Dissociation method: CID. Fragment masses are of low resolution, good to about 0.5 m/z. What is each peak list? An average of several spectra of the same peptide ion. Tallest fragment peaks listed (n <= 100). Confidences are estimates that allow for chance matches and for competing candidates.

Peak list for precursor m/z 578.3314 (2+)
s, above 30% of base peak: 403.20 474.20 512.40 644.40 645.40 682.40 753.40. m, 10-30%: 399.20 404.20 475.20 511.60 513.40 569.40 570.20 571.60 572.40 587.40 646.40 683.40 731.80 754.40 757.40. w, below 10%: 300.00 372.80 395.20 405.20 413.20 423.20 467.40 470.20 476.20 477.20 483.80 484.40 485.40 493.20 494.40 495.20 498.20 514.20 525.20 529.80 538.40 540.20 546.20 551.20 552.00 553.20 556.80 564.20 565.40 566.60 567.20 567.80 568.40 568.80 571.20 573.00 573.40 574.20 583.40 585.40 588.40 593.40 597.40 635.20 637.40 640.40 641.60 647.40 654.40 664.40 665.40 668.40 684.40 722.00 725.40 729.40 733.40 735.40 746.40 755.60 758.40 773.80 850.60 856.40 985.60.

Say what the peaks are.
399.20 -> b(4), 403.20 -> y(3), 404.20 -> y(3)+i, 474.20 -> y(4), 475.20 -> y(4)+i, 512.40 -> b(5), 513.40 -> b(5)+i, 587.40 -> y(5), 588.40 -> y(5)+i, 644.40 -> y(6), 645.40 -> y(6)+i, 664.40 -> b(7)-18, 682.40 -> b(7), 683.40 -> b(7)+i, 735.40 -> b(8)-18, 753.40 -> b(8), 754.40 -> b(8)+i, 757.40 -> y(7), 758.40 -> y(7)+i, 856.40 -> y(8), 985.60 -> y(9)

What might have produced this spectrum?
- VAEVLGIAPMR [high, 99%]

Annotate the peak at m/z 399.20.
That peak, m/z 399.20, is b(4): the first 4 residues (VAEV), charge 1+.

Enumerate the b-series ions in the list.
b4, b5, b7 and b8.